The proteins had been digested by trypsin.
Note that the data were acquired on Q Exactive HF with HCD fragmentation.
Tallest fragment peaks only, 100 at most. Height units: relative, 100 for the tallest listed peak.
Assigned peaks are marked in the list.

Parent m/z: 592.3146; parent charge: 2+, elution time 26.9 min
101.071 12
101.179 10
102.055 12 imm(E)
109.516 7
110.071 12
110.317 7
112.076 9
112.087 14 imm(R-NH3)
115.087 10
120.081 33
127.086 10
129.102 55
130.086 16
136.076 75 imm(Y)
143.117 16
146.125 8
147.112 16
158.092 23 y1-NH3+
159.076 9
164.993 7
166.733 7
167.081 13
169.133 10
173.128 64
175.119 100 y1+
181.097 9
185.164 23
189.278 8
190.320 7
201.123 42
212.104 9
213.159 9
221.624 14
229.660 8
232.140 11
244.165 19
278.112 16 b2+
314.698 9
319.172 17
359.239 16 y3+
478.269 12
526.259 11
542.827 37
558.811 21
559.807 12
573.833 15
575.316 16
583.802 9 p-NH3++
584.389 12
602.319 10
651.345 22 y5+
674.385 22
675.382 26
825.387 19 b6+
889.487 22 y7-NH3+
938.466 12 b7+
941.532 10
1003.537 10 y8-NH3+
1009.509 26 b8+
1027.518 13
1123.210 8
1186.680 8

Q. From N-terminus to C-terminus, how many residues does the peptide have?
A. Length: 9 residues.

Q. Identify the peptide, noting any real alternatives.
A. YNVRYELAR (98%)

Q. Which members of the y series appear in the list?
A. y1, y3 and y5.

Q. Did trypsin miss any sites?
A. The missed-cleavage count is 1, with no cut after R4.

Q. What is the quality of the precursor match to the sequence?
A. Calculated m/z: 592.3146; error: +0.1 ppm.

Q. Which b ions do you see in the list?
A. b2, b6, b7 and b8.